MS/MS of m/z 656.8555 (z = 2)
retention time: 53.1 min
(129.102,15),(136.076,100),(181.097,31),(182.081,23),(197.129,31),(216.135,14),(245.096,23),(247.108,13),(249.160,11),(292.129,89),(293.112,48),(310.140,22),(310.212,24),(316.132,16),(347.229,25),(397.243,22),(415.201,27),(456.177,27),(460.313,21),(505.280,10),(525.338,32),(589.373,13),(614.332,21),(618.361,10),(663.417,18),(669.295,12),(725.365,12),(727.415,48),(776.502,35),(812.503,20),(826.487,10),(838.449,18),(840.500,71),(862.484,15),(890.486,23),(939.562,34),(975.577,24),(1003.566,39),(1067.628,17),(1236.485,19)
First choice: M(+15.99)PAVKAIIYQY
Confidence: high
Precursor error: +5.1 ppm; Bonds covered: 8 of 10; Source protein: Squalene synthase (FDFT1, P37268); Species: Homo sapiens; Order not fixed by the main ion series: M1-P2, K5-A6
Fragment ions:
(129.102,15) = n/a,(136.076,100) = imm. Y,(181.097,31) = b2-CH4SO,(182.081,23) = y1,(197.129,31) = n/a,(216.135,14) = n/a,(245.096,23) = b2,(247.108,13) = n/a,(249.160,11) = n/a,(292.129,89) = y2-H2O,(293.112,48) = y2-NH3,(310.140,22) = y2,(310.212,24) = n/a,(316.132,16) = b3,(347.229,25) = n/a,(397.243,22) = n/a,(415.201,27) = b4,(456.177,27) = y3-NH3,(460.313,21) = n/a,(505.280,10) = n/a,(525.338,32) = n/a,(589.373,13) = n/a,(614.332,21) = b6,(618.361,10) = n/a,(663.417,18) = b7-CH4SO,(669.295,12) = n/a,(725.365,12) = n/a,(727.415,48) = b7,(776.502,35) = b8-CH4SO,(812.503,20) = a8,(826.487,10) = n/a,(838.449,18) = n/a,(840.500,71) = b8,(862.484,15) = n/a,(890.486,23) = n/a,(939.562,34) = b9-CH4SO,(975.577,24) = n/a,(1003.566,39) = b9,(1067.628,17) = b10-CH4SO,(1236.485,19) = n/a

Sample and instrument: The sample was sourced from Homo sapiens. Recorded for this sample: strain: C1R.B*35:01; material: B-lymphoblastoid cells; genotype: transfected with HLA-B*35:01; treatment: uninfected; extract: HLA class I peptides immunopurified with W6/32 antibody; fraction: pool 4. Data were acquired on peptides that had not been treated with a protease. Run on Q Exactive.